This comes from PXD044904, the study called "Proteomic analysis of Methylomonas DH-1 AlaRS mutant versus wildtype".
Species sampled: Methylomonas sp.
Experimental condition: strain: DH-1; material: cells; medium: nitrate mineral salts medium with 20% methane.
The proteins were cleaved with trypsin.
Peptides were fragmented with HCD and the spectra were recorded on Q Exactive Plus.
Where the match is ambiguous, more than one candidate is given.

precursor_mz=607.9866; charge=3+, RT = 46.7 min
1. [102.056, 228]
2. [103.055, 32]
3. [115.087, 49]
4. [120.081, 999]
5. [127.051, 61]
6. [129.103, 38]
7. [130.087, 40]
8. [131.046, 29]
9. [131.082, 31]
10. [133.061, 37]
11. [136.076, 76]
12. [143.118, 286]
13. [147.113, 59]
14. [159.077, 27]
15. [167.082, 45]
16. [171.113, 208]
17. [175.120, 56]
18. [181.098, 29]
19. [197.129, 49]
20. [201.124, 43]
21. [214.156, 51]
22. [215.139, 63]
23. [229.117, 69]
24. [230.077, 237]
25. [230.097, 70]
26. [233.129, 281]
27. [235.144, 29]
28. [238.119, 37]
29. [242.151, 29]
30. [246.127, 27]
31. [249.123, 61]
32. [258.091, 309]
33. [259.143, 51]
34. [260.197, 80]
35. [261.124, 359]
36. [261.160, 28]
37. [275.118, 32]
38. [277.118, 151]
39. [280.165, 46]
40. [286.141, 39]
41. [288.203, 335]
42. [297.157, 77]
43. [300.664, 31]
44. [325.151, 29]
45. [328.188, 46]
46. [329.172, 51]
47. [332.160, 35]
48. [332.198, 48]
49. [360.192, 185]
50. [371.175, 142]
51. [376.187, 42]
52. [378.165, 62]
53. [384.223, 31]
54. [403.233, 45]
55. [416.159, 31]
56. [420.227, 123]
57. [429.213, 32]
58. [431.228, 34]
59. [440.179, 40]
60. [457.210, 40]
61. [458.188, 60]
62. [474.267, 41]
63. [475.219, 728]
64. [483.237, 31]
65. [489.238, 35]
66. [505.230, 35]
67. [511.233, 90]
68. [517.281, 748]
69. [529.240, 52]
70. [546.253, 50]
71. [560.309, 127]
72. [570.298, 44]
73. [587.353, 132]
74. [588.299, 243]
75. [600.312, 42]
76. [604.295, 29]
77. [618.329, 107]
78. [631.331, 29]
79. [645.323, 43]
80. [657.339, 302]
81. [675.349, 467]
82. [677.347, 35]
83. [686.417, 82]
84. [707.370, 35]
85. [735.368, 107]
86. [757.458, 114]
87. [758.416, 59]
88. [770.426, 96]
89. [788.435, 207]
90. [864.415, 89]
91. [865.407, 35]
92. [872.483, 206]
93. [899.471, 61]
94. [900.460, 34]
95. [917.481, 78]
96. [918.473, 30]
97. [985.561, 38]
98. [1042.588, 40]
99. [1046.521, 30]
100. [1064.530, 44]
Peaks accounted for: E immonium = 102.056 | F immonium = 120.081 | y1-18 = 129.103 | y1-17 = 130.087 | int(GT-28) = 131.082 | Y immonium = 136.076 | a2 = 143.118 | y1 = 147.113 | int(GT) = 159.077 | b2 = 171.113 | int(DI-28) = 201.124 | int(DI) = 229.117 | int(PC(+57.02)-28) = 230.097 | int(PY-28) = 233.129 | int(FE-28) = 249.123 | int(PC(+57.02)) = 258.091 | y4^2 = 259.143 | y2 = 260.197 | int(PY) = 261.124 | int(IF) = 261.160 | int(FE) = 277.118 | y5-18^2 = 300.664 | int(VDI) = 328.188 | y6-18^2 = 329.172 | int(APY) = 332.160 | int(PYV) = 360.192 | int(PC(+57.02)I) = 371.175 | int(DIF) = 376.187 | int(YVD) = 378.165 | a4 = 403.233 | int(GTPC(+57.02)) = 416.159 | y3 = 420.227 | b4 = 431.228 | int(PYVD) = 475.219 | int(DIFE) = 505.230 | y4 = 517.281 | int(PYVDI) = 588.299 | y5-18 = 600.312 | y5 = 618.329 | b6 = 645.323 | y6-18 = 657.339 | y6 = 675.349 | int(PYVDIF) = 735.368 | b7 = 758.416 | y7-18 = 770.426 | y7 = 788.435 | y8-18 = 899.471 | y8-17 = 900.460 | y8 = 917.481
Call: VAPYVDIFEIGTPC(+57.02)IK
Certainty: 0.99
Not ruled out: -
PTMs: carbamidomethylation on C14
Explained intensity: 71%
Cleavages seen: 12 of 15
Stretches of unproven order: V1-A2, P3-Y4, V5-D6